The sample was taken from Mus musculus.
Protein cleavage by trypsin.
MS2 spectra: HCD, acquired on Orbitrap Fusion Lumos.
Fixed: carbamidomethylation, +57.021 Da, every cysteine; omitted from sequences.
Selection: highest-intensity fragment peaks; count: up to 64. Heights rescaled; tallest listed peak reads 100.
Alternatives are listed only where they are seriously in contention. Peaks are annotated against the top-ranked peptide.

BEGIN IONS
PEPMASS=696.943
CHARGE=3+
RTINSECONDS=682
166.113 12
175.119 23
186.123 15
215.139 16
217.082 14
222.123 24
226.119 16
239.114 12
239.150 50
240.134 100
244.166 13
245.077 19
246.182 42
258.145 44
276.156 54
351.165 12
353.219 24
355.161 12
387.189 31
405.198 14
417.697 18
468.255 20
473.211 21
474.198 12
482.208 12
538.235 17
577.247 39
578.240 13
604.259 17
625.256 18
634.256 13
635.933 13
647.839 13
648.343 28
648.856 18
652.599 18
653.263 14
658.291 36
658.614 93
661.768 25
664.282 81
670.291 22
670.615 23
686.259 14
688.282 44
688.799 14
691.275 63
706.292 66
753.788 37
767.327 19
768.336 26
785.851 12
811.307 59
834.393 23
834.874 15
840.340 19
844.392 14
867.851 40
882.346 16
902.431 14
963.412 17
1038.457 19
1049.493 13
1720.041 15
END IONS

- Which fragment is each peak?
  276.156 -> y2 +EK, 405.198 -> y3 +E, 577.247 -> y5 +GD, 706.292 -> y6 +E, 834.393 -> y7 +K, 417.697 -> y7^2+, 604.259 -> y10^2+ +DEE, 661.768 -> y11^2+ +D, 258.145 -> y2-H2O, 387.189 -> y3-H2O, 688.282 -> y6-H2O, 473.211 -> y8-H2O^2+, 538.235 -> y9-NH3^2+, 653.263 -> y11-NH3^2+, 753.788 -> y13-H3PO4^2+, 811.307 -> y14-H3PO4^2+, 867.851 -> y15-H3PO4^2+, 239.150 -> b2-H2O, 240.134 -> b2-NH3, 353.219 -> b3-NH3, 634.256 -> b5-H2O, 664.282 -> prec-H3PO4^3+, 691.275 -> prec-NH3^3+, 217.082 -> DE-CO internal, 245.077 -> DE internal

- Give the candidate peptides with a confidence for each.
  QKIDS[Phospho]DDDEEKEGDEEK
Estimated probability: 0.99

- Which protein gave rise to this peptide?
  Protein IWS1 homolog (Iws1, Q8C1D8), residues 317 to 333.

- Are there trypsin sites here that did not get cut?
  Yes, 2; the enzyme did not cut after K2 and K11.